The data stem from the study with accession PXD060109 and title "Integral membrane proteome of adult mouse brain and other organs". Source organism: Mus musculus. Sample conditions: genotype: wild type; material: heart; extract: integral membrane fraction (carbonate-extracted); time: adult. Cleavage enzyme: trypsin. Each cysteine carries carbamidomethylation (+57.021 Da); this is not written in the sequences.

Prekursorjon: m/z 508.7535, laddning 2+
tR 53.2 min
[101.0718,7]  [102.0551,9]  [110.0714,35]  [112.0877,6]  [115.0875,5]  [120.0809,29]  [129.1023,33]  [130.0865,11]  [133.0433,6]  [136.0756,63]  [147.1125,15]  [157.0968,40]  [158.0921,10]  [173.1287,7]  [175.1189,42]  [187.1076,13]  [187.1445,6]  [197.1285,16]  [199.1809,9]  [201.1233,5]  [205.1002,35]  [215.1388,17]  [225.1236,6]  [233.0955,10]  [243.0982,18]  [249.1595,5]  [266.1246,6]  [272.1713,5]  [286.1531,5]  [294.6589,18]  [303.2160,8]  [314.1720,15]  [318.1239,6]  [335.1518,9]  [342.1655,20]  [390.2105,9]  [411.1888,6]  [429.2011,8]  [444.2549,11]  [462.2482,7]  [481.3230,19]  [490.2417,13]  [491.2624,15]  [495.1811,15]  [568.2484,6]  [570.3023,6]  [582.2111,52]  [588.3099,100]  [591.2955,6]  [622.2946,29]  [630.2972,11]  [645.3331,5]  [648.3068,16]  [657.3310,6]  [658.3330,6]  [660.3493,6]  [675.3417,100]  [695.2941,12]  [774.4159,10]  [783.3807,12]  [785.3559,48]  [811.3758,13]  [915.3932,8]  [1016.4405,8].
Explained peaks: 588.3099 -> y5 | 675.3417 -> y6 | 175.1189 -> y1 | 342.1655 -> b3 | 294.6589 -> y5^2 | 243.0982 -> b2 | 314.1720 -> a3 | 491.2624 -> y4 | 774.4159 -> y7 | 158.0921 -> y1-17 | 390.2105 -> y3 | 429.2011 -> b4 | 101.0718 -> imm Q | 570.3023 -> y5-18 | 411.1888 -> b4-18 | 657.3310 -> y6-18 | 112.0877 -> imm R-17 | 286.1531 -> y2-17
Leading candidate: [Formyl]-VDVSPTSQR
Assignment confidence: 90%
Other contenders: none
Elemental formula: C41H69N13O17
Calculated mass: 1015.4934 Da
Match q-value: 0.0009
Protein: Aconitate hydratase, mitochondrial (Aco2, Q99KI0)
Residues: 556-564
Taxon: Mus musculus